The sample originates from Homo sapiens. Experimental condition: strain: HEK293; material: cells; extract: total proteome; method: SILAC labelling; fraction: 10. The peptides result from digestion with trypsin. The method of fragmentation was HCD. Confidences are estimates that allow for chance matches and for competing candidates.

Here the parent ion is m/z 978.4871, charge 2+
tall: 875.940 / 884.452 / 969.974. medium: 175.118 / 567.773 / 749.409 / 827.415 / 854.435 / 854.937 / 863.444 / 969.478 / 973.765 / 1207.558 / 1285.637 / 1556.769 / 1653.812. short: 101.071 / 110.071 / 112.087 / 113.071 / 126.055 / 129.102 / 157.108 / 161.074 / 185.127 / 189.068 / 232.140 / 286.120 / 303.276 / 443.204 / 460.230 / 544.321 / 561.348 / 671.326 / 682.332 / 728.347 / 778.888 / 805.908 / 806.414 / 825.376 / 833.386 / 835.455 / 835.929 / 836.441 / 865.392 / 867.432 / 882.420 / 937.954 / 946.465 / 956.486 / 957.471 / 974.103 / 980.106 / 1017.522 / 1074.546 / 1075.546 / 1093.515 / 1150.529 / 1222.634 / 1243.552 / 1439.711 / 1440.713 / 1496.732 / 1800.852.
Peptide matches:
1. GMPPPLRGGPGGPGGPGGPMGR | almost certain, 99%
Modifications: none
Mass error: -1.1 ppm
Intensity explained: 72%
Source protein: RNA-binding protein EWS (EWSR1, Q01844)
Taxon: Homo sapiens
Measured neutral mass: 1954.960 Da
Residues whose order the peaks leave open: G1-M2, P4-L6, P10-G11, P13-G14, P16-G17, P19-M20
Peak identities:
ion	m/z
y1	175.118
y2	232.140
y4	460.230
y7	671.326
y8	728.347
y10	882.420
y13	1093.515
y14	1150.529
y15	1207.558
y16^2	682.332
y19^2	835.929
y20^2	884.452
b2	189.068
b3	286.120
b7	749.409
b9	863.444
b11	1017.522
b12	1074.546
b15	1285.637
b17	1439.711
b18	1496.732
y1-H2O	157.108
y4-NH3	443.204
y10-NH3	865.392
y18-NH3	1556.769
y18-NH3^2	778.888
y19-NH3	1653.812
y19-NH3^2	827.415
y20-NH3^2	875.940
a2	161.074
a9	835.455
parent-H2O^2	969.478
parent-NH3^2	969.974
internal PPPLR	561.348
immonium R-NH3	112.087
b12 isotope	1075.546